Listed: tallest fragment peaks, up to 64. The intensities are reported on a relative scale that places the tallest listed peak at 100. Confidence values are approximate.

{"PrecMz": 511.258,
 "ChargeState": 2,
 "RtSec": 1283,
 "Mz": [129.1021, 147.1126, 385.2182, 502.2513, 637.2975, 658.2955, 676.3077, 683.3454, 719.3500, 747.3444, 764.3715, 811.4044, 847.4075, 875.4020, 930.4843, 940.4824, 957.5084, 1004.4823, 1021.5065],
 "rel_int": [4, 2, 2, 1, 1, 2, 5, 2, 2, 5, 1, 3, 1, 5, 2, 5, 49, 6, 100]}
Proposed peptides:
- RLDGSM[+15.9949]AQK [0.90]
Modifications: oxidation on M6 | Elemental formula: C40H72N14O15S | Monoisotopic mass: 1020.5022 Da | Matched intensity: 69% | Cleavages seen: 4 of 8 | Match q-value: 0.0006 | Species: Homo sapiens | Observed mass: 1020.501 Da | Order taken from the database: R1-D3, G4-M6
Matched peaks:
ion	m/z
y1-H2O	129.1021
y1	147.1126
b3	385.2182
parent-H2O++	502.2513
y6	637.2975
b6-H2O	658.2955
b6	676.3077
b7-CH4SO	683.3454
a7	719.3500
b7	747.3444
b8-CH4SO	811.4044
a8	847.4075
b8	875.4020
parent	1021.5065

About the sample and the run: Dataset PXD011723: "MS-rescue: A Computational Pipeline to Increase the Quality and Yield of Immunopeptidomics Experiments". Species sampled: Homo sapiens. Detergent lysis, W6/32 anti-HLA class I immunoprecipitation, acid elution, reversed-phase prefractionation pooled into two fractions (odd/even), nano-UPLC-MS/MS on Orbitrap Fusion Lumos, unspecific cleavage, label-free. Sample preparation did not include digestion with a protease. Measured on Orbitrap Fusion Lumos.